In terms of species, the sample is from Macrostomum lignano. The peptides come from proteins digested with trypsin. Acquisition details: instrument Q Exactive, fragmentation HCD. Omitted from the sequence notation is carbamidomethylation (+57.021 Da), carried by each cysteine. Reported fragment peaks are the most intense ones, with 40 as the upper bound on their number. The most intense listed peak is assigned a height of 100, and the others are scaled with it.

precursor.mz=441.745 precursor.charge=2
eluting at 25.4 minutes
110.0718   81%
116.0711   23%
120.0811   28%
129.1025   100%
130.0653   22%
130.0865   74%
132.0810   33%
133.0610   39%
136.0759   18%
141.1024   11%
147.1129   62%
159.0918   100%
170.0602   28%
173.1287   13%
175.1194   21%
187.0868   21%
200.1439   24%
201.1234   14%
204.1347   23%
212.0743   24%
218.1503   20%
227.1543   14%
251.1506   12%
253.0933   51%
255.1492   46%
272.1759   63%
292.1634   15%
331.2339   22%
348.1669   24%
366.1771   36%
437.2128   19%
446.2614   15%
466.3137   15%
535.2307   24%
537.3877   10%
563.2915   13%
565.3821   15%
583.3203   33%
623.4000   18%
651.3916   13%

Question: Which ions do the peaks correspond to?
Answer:
m/z 147.1129: y1
m/z 218.1503: y2
m/z 331.2339: y3
m/z 446.2614: y4
m/z 583.3203: y5
m/z 292.1634: y5²⁺
m/z 129.1025: y1-H2O
m/z 130.0865: y1-NH3
m/z 201.1234: y2-NH3
m/z 272.1759: a2
m/z 251.1506: int. IH
m/z 253.0933: int. HD
m/z 366.1771: int. IHD
m/z 437.2128: int. HDLA
m/z 110.0718: immonium H
m/z 159.0918: immonium W

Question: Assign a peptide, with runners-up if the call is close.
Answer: WIHDLAK
Estimated confidence: very strong, 99%

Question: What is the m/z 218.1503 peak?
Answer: The peak at m/z 218.1503 is assigned to y2, which represents the last 2 residues (AK), charge 1+.

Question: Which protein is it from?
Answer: Dyp-type peroxidase C-terminal domain-containing protein (BOX15_Mlig007230g1, A0A267FRU4), residues 258 to 264 (shared; other genes: 3).

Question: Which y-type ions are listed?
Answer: y1, y2, y3, y4 and y5.